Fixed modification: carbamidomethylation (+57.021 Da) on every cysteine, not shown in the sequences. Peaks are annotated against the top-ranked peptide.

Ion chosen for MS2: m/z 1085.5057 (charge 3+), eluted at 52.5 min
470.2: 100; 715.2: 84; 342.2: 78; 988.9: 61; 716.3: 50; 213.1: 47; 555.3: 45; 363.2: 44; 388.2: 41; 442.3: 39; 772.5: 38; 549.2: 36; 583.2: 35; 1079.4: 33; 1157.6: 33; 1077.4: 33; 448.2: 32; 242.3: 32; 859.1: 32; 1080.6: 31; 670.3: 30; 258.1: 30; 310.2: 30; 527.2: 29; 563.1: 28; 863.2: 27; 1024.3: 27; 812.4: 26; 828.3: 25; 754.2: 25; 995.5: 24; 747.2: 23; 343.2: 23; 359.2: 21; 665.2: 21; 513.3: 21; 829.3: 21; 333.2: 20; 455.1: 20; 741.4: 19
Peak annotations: y3 +SEK at 363.2, y5 +SV at 549.2, y9 at 1079.4, y17++ at 988.9, y18++ +A at 1024.3, b2 +PD at 213.1, b3 +E at 342.2, b4 +Q at 470.2, b5 +I at 583.2, y2-H2O at 258.1
Match: PDEQIGNLDILAPEEHSSMVTDWQSVSEK
Confidence: fairly high, 90%
Alternative assignments: none close
Chemical formula: C139H216N36O52S; Precursor mass error: -4.1 ppm; Explained intensity: 35%; Cleavages seen: 9 of 28; Protein's organism: Bacillus subtilis; Observed mass: 3253.495 Da; Peptide ends: one end was not made by the enzyme

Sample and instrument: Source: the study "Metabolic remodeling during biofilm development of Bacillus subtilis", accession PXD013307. This sample is of Bacillus subtilis subsp. subtilis NCIB 3610 = ATCC 6051 = DSM 10 origin. Sample conditions: strain: NCIB 3610; material: pellicle biofilm cells; time: 28 h. The enzyme used for digestion was trypsin. MS/MS fragmentation: HCD. Fragment tolerance: 0.5 m/z.